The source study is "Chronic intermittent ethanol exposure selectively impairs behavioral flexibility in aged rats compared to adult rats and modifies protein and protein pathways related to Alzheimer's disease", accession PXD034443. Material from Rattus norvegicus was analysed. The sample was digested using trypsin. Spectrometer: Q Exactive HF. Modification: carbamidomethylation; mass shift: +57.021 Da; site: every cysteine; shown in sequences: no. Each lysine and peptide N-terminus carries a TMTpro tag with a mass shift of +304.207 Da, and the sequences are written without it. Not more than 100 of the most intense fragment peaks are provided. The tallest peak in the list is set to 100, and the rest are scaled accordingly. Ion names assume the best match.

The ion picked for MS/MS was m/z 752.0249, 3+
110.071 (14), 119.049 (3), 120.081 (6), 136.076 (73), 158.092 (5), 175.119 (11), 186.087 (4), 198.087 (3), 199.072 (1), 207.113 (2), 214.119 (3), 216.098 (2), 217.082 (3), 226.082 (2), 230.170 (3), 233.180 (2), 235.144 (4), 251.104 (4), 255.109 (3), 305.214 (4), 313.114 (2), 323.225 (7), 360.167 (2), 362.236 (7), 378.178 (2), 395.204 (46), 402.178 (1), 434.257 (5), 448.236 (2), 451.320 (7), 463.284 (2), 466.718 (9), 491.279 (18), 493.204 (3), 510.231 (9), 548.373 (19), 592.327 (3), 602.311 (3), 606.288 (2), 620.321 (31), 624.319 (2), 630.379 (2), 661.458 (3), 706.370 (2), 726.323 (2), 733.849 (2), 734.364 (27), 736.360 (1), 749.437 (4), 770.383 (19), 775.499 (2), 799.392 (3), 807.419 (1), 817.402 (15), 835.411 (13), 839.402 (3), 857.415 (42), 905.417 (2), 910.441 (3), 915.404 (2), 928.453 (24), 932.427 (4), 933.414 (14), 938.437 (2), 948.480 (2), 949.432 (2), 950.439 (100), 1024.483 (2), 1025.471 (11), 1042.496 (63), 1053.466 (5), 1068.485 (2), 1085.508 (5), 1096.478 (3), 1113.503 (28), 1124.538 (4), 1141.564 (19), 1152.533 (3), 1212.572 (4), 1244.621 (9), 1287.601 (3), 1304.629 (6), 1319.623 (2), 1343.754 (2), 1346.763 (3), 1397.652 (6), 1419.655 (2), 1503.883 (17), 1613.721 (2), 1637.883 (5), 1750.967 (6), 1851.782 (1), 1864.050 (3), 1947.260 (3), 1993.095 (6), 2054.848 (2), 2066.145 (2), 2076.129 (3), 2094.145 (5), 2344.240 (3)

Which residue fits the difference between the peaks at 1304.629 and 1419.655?
Subtraction gives 115.026, which matches the residue mass of aspartate (D) (115.027).

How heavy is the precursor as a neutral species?
2253.053 Da; that is (m/z − 1.00728) times 3.

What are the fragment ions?
175.12: y1 +R, 395.20: y3 +GY, 510.23: y4 +D, 770.38: y6 +FI, 857.42: y7 +S, 928.45: y8 +A, 1042.50: y9 +N, 1141.56: y10 +V, 1304.63: y11 +Y, 1419.66: y12 +D, 362.24: b1 +G, 491.28: b2 +E, 620.32: b3 +E, 734.36: b4 +N, 835.41: b5 +T, 950.44: b6 +D, 1113.50: b7 +Y, 1212.57: b8 +V, 1397.65: b10 +NA, 158.09: y1-NH3, 378.18: y3-NH3, 493.20: y4-NH3, 606.29: y5-NH3, 839.40: y7-H2O, 910.44: y8-H2O, 1024.48: y9-H2O, 1025.47: y9-NH3, 1124.54: y10-NH3, 1287.60: y11-NH3, 602.31: b3-H2O, 817.40: b5-H2O, 932.43: b6-H2O, 933.41: b6-NH3, 1096.48: b7-NH3, 463.28: a2, 592.33: a3, 706.37: a4, 807.42: a5, 1085.51: a7, 186.09: int(NA), 198.09: int(NT-H2O), 199.07: int(TD-H2O), 214.12: int(VN), 216.10: int(NT), 217.08: int(TD), 120.08: Imm-F, 136.08: Imm-Y, 305.21: whole tag

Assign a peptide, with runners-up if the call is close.
GEENTDYVNASFIDGYR, firm, 99%

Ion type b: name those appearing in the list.
b1, b2, b3, b4, b5, b6, b7, b8 and b10.

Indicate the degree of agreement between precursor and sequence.
Theory gives m/z 752.0243; the error is then +0.8 ppm.